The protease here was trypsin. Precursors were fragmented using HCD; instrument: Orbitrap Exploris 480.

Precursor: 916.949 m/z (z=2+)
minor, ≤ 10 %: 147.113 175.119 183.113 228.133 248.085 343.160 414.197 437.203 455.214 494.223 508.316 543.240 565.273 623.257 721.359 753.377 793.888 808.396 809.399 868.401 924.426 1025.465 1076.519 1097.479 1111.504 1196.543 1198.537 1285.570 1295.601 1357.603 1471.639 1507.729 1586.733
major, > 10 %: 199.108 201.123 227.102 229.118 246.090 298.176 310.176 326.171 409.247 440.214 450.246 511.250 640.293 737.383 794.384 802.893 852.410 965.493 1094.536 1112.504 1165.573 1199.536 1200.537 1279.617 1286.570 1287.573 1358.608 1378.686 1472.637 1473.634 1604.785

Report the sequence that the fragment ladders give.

With a charge of 2+, the precursor at m/z 916.949 amounts to 1831.883 Da as a neutral molecule.

y ions read from the C-terminal end; the starting point is water plus a proton (19.018):
y1 147.113: +128.095 = K
y2 310.176: +163.063 = Y
y3 409.247: +99.071 = V
y4 508.316: +99.069 = V
y? 737.383: +229.067 = perhaps D + N (order unknown)
y? 852.410: +115.027 = D
y? 965.493: +113.083 = L/I
y? 1094.536: +129.043 = E
y? 1165.573: +71.037 = A
y? 1279.617: +114.044 = N
y? 1378.686: +99.069 = V
y? 1507.729: +129.043 = E
y? 1604.785: +97.056 = P
From the last y ion to the whole peptide (MH+): 228.11 = perhaps D + L/I, or E + V, or M + P, or N + N (order unknown)

b ions read from the N-terminal end; the starting point is a proton (1.007):
b2 229.118: +228.111 = perhaps D + L/I, or E + V, or M + P (order unknown)
b3 326.171: +97.053 = P
b4 455.214: +129.043 = E
b? 868.401: +413.187 = a stretch of undetermined residues

Result: [228.111]PEVNAELD[229.067]VVYK, incomplete where a mass is shown. Mass does not tell L from I, so L stands for either.

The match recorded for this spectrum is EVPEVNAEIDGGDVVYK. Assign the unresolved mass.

228.111 = EV (calculated 228.111)
229.067 = GGD (calculated 229.070)
Calculated mass 1831.884 Da; observed 1831.883 Da.

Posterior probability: 0.99
Labelled peaks: y1 = 147.113, int(PE-CO) = 199.108, a2 = 201.123, int(PE) = 227.102, b2 = 229.118, a3 = 298.176, y2 = 310.176, b3 = 326.171, int(EVN) = 343.160, y3 = 409.247, int(EVNA) = 414.197, b4-H2O = 437.203, int(PEVN) = 440.214, b4 = 455.214, y4 = 508.316, int(PEVNA) = 511.250, int(PEVNAE) = 640.293, y7 = 737.383, y15-H2O(2+) = 793.888, y15-NH3(2+) = 794.384, y15(2+) = 802.893, y8 = 852.410, b8 = 868.401, y9 = 965.493, y10-H2O = 1076.519, y10 = 1094.536, y11 = 1165.573, y12 = 1279.617, y13 = 1378.686, y14 = 1507.729, y15 = 1604.785
Probably mixed in: MNIDASSSTDSGVDFGAR (2+), giving y1 = 175.119, b2 = 246.090, y4 = 450.246, y5 = 565.273, y7 = 721.359, y8 = 808.396, y11 = 1111.504, y12 = 1198.537, y13 = 1285.570, y15 = 1471.639